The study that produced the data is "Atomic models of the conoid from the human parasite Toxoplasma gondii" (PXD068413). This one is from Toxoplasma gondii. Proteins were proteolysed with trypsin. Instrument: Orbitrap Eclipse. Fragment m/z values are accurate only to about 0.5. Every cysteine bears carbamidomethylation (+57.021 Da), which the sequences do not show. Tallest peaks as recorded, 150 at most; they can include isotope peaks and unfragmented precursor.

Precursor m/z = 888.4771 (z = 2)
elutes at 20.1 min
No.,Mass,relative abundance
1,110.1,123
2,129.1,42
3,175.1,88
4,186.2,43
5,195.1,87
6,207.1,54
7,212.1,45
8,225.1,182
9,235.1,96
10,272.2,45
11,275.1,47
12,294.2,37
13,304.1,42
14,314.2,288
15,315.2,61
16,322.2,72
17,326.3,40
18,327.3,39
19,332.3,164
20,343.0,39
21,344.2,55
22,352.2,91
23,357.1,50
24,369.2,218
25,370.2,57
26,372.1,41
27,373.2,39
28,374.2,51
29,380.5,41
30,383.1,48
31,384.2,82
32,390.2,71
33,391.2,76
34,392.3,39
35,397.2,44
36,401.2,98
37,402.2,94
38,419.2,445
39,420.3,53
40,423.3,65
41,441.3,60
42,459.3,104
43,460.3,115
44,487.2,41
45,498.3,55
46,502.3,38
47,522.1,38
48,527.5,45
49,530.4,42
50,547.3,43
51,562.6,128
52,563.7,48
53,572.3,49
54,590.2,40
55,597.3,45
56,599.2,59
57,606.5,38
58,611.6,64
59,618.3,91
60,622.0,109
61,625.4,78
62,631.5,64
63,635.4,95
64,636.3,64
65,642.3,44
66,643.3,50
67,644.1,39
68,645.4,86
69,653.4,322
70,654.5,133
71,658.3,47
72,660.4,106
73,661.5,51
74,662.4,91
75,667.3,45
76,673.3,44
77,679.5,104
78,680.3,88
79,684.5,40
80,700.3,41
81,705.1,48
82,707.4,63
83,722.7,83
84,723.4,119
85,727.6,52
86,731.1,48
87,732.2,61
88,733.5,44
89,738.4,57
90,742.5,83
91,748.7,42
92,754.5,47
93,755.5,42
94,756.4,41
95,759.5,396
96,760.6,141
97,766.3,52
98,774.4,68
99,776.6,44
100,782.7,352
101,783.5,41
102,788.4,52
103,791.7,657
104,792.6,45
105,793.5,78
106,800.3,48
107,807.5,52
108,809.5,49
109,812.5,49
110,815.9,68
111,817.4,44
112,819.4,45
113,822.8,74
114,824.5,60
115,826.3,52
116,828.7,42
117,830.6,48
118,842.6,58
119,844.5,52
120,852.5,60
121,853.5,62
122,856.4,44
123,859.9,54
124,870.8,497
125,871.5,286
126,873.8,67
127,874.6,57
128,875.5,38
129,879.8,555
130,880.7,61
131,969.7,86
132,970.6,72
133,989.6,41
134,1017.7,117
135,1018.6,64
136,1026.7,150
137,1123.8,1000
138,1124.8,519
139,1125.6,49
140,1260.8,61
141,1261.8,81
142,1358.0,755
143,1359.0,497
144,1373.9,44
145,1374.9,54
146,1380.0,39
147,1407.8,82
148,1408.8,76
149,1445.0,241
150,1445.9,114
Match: GHHSPHPGPLPPPVPPR
Posterior probability: 99%
Close rivals: none in contention
Formula: C82H122N26O19 | Calculated mass: 1774.9380 Da | Intensity explained: 57% | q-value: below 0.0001 | Organism: Toxoplasma gondii | Measured neutral mass: 1774.940 Da | Order taken from the database: G1-H2, P9-L10, P12-V14
Ion assignments: 1123.8 y11 | 1358.0 y13 | 791.7 y15++ | 879.8 parent-H2O++ | 1124.8 y11 M+1 | 1359.0 y13 M+1 | 419.2 b4 | 759.5 y7 | 782.7 y15-H2O++ | 653.4 b6 | 314.2 b3-H2O | 1445.0 y14 | 369.2 y3 | 332.3 b3 | 1026.7 y10 | 760.6 y7 M+1 | 654.5 b6 M+1 | 562.6 y11++ | 110.1 immonium H | 1017.7 b10 | 1445.9 y14 M+1 | 679.5 y13++ | 401.2 b4-H2O | 635.4 b6-H2O | 662.4 y6 | 352.2 y3-NH3 | 175.1 y1 | 195.1 b2 | 645.4 y6-NH3 | 969.7 y9 | 742.5 y7-NH3 | 1407.8 b14 | 625.4 a6 | 1408.8 b14 M+1 | 1018.6 b10 M+1 | 1260.8 y12 | 370.2 y3 M+1 | 498.3 b5-H2O | 420.3 b4 M+1 | 807.5 b8 | 272.2 y2 | 989.6 a10